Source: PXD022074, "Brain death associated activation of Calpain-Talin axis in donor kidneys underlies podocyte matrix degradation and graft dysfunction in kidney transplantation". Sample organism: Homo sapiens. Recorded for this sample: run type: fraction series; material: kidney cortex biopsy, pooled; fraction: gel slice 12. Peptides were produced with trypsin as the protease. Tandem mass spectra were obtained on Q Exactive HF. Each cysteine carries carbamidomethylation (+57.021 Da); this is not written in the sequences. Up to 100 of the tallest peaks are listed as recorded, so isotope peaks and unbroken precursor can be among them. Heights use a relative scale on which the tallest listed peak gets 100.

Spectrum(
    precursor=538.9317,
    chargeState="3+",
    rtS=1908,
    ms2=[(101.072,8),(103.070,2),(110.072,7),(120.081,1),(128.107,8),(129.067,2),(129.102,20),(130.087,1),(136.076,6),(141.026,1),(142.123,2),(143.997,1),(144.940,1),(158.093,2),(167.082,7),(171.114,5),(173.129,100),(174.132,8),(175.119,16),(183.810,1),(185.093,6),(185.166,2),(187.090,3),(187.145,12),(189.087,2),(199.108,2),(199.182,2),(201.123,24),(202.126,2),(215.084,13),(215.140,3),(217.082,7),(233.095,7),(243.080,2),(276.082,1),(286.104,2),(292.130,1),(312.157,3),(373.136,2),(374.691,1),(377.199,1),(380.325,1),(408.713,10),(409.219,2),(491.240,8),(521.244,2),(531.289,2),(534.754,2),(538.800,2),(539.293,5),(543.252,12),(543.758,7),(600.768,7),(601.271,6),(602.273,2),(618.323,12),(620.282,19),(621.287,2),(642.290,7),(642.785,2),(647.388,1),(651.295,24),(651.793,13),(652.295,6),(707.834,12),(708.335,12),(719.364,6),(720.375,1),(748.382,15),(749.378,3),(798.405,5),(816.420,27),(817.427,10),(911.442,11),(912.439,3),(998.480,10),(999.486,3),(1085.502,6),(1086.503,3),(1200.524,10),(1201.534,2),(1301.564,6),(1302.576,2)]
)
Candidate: TVITDSSYKENAMR (99%)
Formula: C67H111N19O25S; Calculated monoisotopic mass: 1613.7719 Da; Intensity explained: 65%; Bonds covered: 11 of 13; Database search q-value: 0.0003; From protein: UDP-glucuronosyltransferase 2A3 (UGT2A3, Q6UWM9); Location: 429-442; Organism: Homo sapiens; Order not shown by the fragments: T1-V2, A12-M13
Annotation: y1 = 175.119 | y3 = 377.199 | y4 = 491.240 | y5 = 620.282 | y6 = 748.382 | y6++ = 374.691 | y7 = 911.442 | y8 = 998.480 | y9 = 1085.502 | y9++ = 543.252 | y10 = 1200.524 | y10++ = 600.768 | y11 = 1301.564 | y11++ = 651.295 | y12++ = 707.834 | b2 = 201.123 | y1-NH3 = 158.093 | y11-H2O++ = 642.290 | a2 = 173.129 | internal-IT-CO = 187.145 | internal-TD-CO = 189.087 | internal-IT = 215.140 | internal-TD = 217.082 | imm Y = 136.076 | a2 13C = 174.132 | b2 13C = 202.126 | y9++ 13C = 543.758 | y10++ 13C = 601.271 | y5 13C = 621.287 | y11++ 13C = 651.793 | y11++ 13C2 = 652.295 | y12++ 13C = 708.335 | y7 13C = 912.439 | y8 13C = 999.486 | y9 13C = 1086.503 | y10 13C = 1201.534 | y11 13C = 1302.576